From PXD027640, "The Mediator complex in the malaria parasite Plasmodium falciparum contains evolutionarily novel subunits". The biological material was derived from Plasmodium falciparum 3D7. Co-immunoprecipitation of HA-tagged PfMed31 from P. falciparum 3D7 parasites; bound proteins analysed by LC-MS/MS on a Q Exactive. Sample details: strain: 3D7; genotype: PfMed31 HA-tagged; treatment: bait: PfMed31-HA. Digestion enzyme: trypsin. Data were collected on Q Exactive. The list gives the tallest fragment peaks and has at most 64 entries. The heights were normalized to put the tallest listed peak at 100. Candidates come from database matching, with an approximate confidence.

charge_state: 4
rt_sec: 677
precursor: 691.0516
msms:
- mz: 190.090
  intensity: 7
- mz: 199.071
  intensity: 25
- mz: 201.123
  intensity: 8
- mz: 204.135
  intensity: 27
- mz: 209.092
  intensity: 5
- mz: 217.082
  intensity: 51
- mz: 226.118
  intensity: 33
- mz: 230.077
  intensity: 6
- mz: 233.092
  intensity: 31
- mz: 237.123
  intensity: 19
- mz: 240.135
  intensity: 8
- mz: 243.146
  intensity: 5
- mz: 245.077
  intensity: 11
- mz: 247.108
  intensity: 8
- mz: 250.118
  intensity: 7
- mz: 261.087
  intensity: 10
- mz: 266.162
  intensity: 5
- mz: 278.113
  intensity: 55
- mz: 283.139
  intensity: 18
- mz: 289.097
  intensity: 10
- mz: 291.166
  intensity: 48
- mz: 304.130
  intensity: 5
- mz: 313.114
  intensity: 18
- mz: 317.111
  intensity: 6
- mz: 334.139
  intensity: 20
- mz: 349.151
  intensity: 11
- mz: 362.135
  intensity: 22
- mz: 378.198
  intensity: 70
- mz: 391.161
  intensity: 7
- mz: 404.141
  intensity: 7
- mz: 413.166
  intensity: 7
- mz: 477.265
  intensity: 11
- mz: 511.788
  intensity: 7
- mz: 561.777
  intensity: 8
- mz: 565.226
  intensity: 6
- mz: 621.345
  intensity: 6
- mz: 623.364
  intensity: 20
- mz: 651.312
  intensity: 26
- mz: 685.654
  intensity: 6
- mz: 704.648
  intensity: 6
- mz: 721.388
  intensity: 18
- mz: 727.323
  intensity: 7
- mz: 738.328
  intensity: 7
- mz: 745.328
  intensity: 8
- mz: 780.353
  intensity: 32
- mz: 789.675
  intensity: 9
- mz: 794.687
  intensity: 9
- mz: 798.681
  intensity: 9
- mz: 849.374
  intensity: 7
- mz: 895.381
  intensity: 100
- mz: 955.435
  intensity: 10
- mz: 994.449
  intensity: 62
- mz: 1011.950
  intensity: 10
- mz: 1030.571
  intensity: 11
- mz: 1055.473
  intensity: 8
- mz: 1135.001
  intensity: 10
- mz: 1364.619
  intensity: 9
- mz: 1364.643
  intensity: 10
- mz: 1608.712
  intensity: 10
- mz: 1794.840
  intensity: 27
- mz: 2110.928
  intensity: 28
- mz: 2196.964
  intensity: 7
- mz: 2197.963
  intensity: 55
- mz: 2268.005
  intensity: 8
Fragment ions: 199.071: b(2)-H2O, 204.135: y(2), 217.082: b(2), 230.077: int ND, 243.146: int NK, 245.077: int DE, 250.118: int YN-CO, 278.113: int YN, 291.166: y(3), 317.111: int SND, 349.151: int YNA, 362.135: b(3)-H2O, 378.198: y(4), 404.141: int SSND, 477.265: y(5), 561.777: y(10)²⁺, 565.226: b(5), 651.312: y(6), 780.353: y(7), 794.687: y(23)³⁺, 895.381: y(8), 994.449: y(9), 1011.950: y(19)²⁺, 1055.473: y(20)²⁺, 1364.643: y(13), 1608.712: y(15), 2196.964: y(21), 2268.005: y(22)
Best candidate: DTYNASSNDGKDEAGNKVDEC(+71.04)VSSGK - 90%
Mods: propionamide on C21 | Precursor error: -0.3 ppm | Intensity explained: 58% | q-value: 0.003 | Organism: Plasmodium falciparum | Precursor neutral mass: 2760.177 Da | Order not fixed by the main ion series: D1-T2, N8-K11, D12-E13, A14-N16, G25-K26